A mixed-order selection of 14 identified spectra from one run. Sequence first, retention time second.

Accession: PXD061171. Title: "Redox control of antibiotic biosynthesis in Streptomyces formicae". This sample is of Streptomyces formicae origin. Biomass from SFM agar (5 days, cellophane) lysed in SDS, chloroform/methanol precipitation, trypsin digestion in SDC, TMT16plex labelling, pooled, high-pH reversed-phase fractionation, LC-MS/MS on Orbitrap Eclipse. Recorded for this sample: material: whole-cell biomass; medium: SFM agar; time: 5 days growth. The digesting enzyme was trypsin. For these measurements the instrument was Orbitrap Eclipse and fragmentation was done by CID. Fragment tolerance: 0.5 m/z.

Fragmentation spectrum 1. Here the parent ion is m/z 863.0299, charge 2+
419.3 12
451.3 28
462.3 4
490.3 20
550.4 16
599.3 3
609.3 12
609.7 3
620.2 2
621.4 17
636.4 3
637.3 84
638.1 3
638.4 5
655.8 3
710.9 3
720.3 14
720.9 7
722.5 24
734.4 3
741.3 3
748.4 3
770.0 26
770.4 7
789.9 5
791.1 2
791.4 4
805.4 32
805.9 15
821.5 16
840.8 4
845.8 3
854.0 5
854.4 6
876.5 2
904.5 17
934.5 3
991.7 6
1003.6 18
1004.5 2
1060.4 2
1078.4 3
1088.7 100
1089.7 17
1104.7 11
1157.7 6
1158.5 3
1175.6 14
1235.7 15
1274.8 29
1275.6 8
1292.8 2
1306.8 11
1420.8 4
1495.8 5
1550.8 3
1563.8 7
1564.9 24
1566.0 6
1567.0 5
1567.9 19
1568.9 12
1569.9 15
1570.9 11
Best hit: [+304.2071]-NAFPGIVTAVK[+304.2071]
Confidence: 99%
Labelled peaks:
- y8, 1088.7
- b3, 637.3
- b10, 1274.8
- y1, 451.3
- y4, 722.5
- b2, 490.3
- b7, 1003.6
- y8 13C, 1089.7
- b6, 904.5
- y3, 621.4
- y2, 550.4
- y5, 821.5
- y9, 1235.7
- b9, 1175.6
- a3, 609.3
- b1, 419.3
- y10, 1306.8
- b8, 1104.7
- b10 13C, 1275.6
- y7, 991.7
- b9-H2O, 1157.7
- b5, 791.4
- a2, 462.3
- y6, 934.5
- b4, 734.4
- b3-NH3, 620.2
- a6, 876.5
- b7 13C, 1004.5
Eluted at 79.4 min

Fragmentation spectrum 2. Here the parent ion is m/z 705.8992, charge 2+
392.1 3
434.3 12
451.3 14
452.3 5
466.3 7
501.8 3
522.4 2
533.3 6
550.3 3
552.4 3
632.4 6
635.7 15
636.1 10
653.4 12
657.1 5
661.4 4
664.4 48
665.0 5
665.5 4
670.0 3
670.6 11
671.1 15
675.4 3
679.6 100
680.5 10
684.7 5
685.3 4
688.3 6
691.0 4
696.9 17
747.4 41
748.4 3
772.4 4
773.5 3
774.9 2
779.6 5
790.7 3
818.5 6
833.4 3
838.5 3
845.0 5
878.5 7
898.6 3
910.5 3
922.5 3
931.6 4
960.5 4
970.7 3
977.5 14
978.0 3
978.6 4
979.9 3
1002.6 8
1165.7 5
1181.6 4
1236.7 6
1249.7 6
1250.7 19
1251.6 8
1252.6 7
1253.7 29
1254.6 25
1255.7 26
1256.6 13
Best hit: [+304.2071]-EVVDALAYAR
Confidence: 99%
Labelled peaks:
- y6, 664.4
- b4, 747.4
- precursor-H2O 2+, 696.9
- y9, 977.5
- b1, 434.3
- b7, 1002.6
- y8, 878.5
- b5, 818.5
- b3, 632.4
- b9, 1236.7
- b2, 533.3
- y7, 779.6
- b8, 1165.7
- b6, 931.6
- b4 13C, 748.4
Eluted at 74.0 min

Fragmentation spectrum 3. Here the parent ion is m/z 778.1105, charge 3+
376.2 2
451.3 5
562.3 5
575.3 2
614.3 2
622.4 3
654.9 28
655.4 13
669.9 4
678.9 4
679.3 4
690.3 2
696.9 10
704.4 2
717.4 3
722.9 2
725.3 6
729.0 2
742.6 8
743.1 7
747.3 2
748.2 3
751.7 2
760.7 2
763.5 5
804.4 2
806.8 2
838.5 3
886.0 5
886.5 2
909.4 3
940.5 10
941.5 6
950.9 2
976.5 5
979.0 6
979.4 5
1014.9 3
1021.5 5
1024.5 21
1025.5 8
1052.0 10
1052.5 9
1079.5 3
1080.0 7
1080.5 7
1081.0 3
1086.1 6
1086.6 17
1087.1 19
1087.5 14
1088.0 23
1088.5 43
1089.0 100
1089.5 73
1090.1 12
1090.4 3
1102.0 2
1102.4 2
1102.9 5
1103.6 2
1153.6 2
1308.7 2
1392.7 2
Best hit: [+304.2071]-AGEYLADVLRPATGYK[+304.2071]
Confidence: 99%
Labelled peaks:
- y9 2+, 654.9
- b7, 1024.5
- y6, 940.5
- b10 2+, 696.9
- b7 13C, 1025.5
- b4, 725.3
- y15 2+, 979.0
- y13 2+, 886.0
- y1, 451.3
- b5, 838.5
- b6, 909.4
- y7-NH3, 1079.5
- y11 2+, 748.2
- y9, 1308.7
- b1, 376.2
- y2, 614.3
- b10, 1392.7
Eluted at 85.4 min

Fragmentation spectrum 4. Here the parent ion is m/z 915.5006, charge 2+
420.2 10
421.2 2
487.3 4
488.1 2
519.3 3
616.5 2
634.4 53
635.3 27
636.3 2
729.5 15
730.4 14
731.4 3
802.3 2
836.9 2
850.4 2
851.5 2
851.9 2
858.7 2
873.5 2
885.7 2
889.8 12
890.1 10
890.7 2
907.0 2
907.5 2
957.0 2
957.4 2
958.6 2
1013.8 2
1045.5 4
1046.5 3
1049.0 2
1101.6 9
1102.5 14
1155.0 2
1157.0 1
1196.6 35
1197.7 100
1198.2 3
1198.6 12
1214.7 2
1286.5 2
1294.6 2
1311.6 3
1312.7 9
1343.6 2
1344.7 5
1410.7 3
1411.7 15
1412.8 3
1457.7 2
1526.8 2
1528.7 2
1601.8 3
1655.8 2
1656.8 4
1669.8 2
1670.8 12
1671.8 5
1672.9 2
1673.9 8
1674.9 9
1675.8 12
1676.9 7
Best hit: [+304.2071]-DVDPAALDLELAQR
Confidence: 99%
Labelled peaks:
- b9-NH3, 1197.7
- b3, 634.4
- y11, 1196.6
- b3 13C, 635.3
- y6, 729.5
- b1, 420.2
- b8, 1101.6
- y4, 487.3
- y13, 1410.7
- b2, 519.3
- b4, 731.4
- y12, 1311.6
- y8, 957.4
- b1 13C, 421.2
- b6, 873.5
- b9, 1214.7
Eluted at 78.4 min

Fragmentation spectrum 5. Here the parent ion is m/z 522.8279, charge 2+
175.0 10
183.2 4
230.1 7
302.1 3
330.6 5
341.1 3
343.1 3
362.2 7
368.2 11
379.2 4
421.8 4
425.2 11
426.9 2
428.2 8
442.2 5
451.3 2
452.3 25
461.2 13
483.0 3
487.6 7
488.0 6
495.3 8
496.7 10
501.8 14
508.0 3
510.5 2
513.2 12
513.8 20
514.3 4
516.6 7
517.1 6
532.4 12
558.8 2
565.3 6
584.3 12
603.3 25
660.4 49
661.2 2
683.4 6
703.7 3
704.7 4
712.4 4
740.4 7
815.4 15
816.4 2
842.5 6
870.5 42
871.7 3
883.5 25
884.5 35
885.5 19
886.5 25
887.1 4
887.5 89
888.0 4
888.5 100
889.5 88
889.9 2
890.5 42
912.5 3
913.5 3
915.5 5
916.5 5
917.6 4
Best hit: [+304.2071]-GVAAGPIR
Confidence: 99%
Labelled peaks:
- b5, 660.4
- b7, 870.5
- b4, 603.3
- precursor-H2O 2+, 513.8
- b2, 461.2
- y6, 584.3
- y5, 513.2
- b3, 532.4
- y3-NH3, 368.2
- y4-NH3, 425.2
- y1, 175.0
- y5-H2O, 495.3
- b1, 362.2
- a7, 842.5
- y7, 683.4
- y4, 442.2
- b7 13C, 871.7
Eluted at 47.3 min

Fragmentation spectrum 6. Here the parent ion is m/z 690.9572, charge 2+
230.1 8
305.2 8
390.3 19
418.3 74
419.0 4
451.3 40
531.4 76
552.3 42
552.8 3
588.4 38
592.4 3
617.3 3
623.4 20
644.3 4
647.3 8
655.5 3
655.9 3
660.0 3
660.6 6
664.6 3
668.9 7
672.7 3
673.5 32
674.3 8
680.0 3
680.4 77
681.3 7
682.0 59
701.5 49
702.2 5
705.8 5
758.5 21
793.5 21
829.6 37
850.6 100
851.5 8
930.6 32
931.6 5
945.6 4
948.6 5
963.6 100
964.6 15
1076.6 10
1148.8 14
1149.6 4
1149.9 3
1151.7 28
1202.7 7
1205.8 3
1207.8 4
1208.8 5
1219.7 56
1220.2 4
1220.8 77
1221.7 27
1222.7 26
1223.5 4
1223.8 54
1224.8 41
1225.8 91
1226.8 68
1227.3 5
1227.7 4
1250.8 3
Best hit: [+304.2071]-LLGLGATK[+304.2071]
Confidence: 99%
Labelled peaks:
- y7, 963.6
- y6, 850.6
- y4, 680.4
- b2, 531.4
- b1, 418.3
- precursor-H2O 2+, 682.0
- b4, 701.5
- y2, 552.3
- y1, 451.3
- b3, 588.4
- b6, 829.6
- b7, 930.6
- b5, 758.5
- y5, 793.5
- y3, 623.4
- a1, 390.3
- y7 13C, 964.6
- y6 13C, 851.5
- y4 13C, 681.3
- b7 13C, 931.6
- y7-H2O, 945.6
Eluted at 76.8 min

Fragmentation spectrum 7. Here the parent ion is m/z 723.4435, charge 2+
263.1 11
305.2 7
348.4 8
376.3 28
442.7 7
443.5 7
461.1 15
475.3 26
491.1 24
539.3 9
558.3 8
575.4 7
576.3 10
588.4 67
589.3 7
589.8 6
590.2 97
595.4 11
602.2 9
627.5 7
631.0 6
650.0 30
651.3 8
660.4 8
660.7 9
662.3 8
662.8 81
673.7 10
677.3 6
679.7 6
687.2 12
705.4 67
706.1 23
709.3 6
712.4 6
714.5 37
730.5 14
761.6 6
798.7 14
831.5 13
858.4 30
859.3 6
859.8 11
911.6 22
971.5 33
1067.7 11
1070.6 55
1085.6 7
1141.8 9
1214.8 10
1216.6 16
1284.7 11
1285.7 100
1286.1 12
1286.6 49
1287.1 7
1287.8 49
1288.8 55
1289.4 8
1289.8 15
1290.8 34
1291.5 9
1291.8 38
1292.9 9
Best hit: [+304.2071]-AVLPLLSSWR
Confidence: 99%
Labelled peaks:
- b3, 588.4
- y9, 1070.6
- precursor-H2O 2+, 714.5
- y8, 971.5
- y7, 858.4
- b1, 376.3
- b2, 475.3
- b6, 911.6
- b8-H2O, 1067.7
- a1, 348.4
- b3 13C, 589.3
- b8, 1085.6
- y7 13C, 859.3
Eluted at 99.4 min

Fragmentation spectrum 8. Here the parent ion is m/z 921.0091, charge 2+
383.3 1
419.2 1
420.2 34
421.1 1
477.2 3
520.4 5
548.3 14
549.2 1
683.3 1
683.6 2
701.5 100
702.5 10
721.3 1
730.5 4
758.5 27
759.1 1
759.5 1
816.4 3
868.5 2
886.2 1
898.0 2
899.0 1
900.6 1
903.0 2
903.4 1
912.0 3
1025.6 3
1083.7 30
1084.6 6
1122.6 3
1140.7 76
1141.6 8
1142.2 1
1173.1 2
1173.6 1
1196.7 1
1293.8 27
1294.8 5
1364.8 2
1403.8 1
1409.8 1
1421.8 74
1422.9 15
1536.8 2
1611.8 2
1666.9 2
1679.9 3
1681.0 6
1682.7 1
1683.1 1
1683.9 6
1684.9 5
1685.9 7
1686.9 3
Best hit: [+304.2071]-DGAPLPGLDPTASAVR
Confidence: 99%
Labelled peaks:
- y7, 701.5
- b9, 1140.7
- y15, 1421.8
- b1, 420.2
- y11, 1083.7
- y13, 1293.8
- b5, 758.5
- y15 13C, 1422.9
- b3, 548.3
- y7 13C, 702.5
- b9 13C, 1141.6
- y11 13C, 1084.6
- a3, 520.4
- y13 13C, 1294.8
- a5, 730.5
- b8, 1025.6
- b2, 477.2
- y8, 816.4
- precursor-H2O 2+, 912.0
- b9-H2O, 1122.6
- b15, 1666.9
- b3 13C, 549.2
- b12, 1409.8
- b1 13C, 421.1
Eluted at 71.5 min

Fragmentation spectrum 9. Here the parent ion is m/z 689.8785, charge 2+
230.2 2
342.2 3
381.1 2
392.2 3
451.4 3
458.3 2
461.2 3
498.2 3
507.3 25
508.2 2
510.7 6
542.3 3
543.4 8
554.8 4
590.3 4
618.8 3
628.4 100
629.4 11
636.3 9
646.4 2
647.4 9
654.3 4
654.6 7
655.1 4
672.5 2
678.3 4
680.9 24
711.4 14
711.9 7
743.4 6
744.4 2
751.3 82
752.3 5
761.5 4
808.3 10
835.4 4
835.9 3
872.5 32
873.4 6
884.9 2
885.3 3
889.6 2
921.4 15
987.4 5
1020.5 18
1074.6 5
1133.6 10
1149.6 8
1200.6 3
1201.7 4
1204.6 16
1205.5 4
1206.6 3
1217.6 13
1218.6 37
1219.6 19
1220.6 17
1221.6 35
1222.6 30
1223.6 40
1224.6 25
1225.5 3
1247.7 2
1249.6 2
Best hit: [+304.2071]-SDEDGLVIAR
Confidence: 99%
Labelled peaks:
- y6, 628.4
- b4, 751.3
- y8, 872.5
- b2, 507.3
- precursor-H2O 2+, 680.9
- b7, 1020.5
- b9, 1204.6
- b6, 921.4
- y6 13C, 629.4
- b8, 1133.6
- b5, 808.3
- b3, 636.3
- y7, 743.4
- y8 13C, 873.4
- b4 13C, 752.3
- y9, 987.4
- b9 13C, 1205.5
- b1, 392.2
- y3-NH3, 342.2
- b2 13C, 508.2
- y4, 458.3
- y7 13C, 744.4
Eluted at 55.5 min

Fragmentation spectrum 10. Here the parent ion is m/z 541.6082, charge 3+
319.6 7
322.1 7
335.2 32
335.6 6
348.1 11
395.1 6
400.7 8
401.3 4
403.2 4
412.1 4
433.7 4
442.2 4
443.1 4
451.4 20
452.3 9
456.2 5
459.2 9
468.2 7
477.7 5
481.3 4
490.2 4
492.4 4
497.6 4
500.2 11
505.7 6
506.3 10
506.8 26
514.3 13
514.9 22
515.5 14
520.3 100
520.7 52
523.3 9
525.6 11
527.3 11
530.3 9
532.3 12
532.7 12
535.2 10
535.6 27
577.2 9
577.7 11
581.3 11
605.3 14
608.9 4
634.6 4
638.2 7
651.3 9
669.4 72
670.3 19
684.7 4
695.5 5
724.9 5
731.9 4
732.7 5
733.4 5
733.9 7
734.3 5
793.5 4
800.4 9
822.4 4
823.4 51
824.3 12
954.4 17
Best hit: [+304.2071]-FEGGQMPLHM[+15.9949]R
Confidence: 99%
Labelled peaks:
- y5, 669.4
- b5, 823.4
- y5 2+, 335.2
- precursor-H2O 3+, 535.6
- y5 13C, 670.3
- b6, 954.4
- b5 13C, 824.3
- b2, 581.3
- y6, 800.4
- y3, 459.2
- b9 2+, 651.3
- y6 2+, 400.7
- y2, 322.1
- b3, 638.2
- b4, 695.5
- b10 2+, 724.9
- y3-NH3, 442.2
Eluted at 55.6 min

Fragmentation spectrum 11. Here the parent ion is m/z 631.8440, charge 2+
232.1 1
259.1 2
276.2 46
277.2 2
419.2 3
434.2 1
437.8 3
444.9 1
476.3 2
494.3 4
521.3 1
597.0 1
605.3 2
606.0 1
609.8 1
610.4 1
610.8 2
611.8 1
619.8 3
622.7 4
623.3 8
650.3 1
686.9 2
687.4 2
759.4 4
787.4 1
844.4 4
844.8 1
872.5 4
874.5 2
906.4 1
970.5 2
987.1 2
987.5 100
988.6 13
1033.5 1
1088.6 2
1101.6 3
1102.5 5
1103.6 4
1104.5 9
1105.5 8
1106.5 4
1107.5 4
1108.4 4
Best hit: [+304.2071]-NGPWIDTR
Confidence: 99%
Labelled peaks:
- b6, 987.5
- y2, 276.2
- b6 13C, 988.6
- b5, 872.5
- b4, 759.4
- y7, 844.4
- b1, 419.2
- y2-NH3, 259.1
- b7, 1088.6
Eluted at 59.0 min

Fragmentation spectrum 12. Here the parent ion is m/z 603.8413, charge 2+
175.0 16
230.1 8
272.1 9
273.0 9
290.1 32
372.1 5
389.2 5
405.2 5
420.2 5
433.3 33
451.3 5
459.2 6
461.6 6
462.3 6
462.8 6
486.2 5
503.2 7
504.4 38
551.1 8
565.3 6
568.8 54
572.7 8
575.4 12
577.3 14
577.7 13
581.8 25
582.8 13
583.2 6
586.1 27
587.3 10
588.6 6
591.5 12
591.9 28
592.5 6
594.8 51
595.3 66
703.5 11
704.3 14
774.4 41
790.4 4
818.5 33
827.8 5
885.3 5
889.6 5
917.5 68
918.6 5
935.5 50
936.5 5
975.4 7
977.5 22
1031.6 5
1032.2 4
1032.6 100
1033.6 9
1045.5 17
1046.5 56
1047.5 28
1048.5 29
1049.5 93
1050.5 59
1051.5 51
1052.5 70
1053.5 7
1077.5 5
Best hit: [+304.2071]-QAVTNVDR
Confidence: 99%
Labelled peaks:
- b7, 1032.6
- b6, 917.5
- precursor-H2O 2+, 595.3
- y7, 774.4
- b2, 504.4
- b1, 433.3
- b5, 818.5
- y2, 290.1
- y1, 175.0
- b4, 704.3
- a3, 575.4
- y6, 703.5
- b7 13C, 1033.6
- y2-NH3, 273.0
- y2-H2O, 272.1
- y4, 503.2
- b6 13C, 918.6
- y3, 389.2
- a1, 405.2
- a6, 889.6
- y3-NH3, 372.1
Eluted at 35.5 min

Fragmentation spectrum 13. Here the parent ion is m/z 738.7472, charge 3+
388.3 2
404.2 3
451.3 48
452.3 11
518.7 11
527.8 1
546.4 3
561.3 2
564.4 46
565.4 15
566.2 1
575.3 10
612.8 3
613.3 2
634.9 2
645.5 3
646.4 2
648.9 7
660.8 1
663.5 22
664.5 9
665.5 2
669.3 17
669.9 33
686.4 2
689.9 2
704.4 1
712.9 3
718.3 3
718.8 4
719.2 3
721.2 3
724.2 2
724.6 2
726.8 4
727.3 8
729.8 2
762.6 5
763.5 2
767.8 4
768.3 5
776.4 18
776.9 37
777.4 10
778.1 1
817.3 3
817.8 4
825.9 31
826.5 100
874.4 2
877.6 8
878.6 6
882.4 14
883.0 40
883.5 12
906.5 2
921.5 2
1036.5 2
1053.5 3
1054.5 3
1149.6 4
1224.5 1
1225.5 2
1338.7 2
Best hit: [+304.2071]-VGSQDDFGNIDVVLK[+304.2071]
Confidence: 99%
Labelled peaks:
- y1, 451.3
- y2, 564.4
- b12 2+, 776.9
- b13 2+, 825.9
- y3, 663.5
- b10 2+, 669.3
- y2 13C, 565.4
- b14 2+, 882.4
- y1 13C, 452.3
- b7-H2O 2+ or b7-NH3 2+, 518.7
- y3 13C, 664.5
- y4, 762.6
- b7, 1053.5
- b9 2+, 612.8
- y10 2+, 712.9
- y3-H2O, 645.5
- b1, 404.2
- y2-H2O, 546.4
- b6, 906.5
- y4 13C, 763.5
- y3-H2O 13C, 646.4
Eluted at 87.0 min

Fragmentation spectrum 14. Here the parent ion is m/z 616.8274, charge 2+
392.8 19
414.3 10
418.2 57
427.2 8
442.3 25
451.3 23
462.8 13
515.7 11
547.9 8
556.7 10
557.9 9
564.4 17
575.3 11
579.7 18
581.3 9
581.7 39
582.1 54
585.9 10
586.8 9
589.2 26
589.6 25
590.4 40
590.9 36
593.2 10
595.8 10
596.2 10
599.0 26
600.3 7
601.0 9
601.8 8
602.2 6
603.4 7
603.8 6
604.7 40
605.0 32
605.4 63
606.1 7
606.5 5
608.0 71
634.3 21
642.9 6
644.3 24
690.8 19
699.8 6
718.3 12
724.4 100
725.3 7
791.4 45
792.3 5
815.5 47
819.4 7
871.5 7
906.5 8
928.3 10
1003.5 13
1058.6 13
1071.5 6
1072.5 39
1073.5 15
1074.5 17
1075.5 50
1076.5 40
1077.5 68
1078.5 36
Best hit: [+304.2071]-HFPEGWR
Confidence: 90%
Labelled peaks:
- precursor-H2O 2+, 608.0
- y3, 418.2
- b4, 815.5
- y6, 791.4
- b1, 442.3
- y5, 644.3
- b6, 1058.6
- a1, 414.3
- y6 13C, 792.3
Eluted at 55.9 min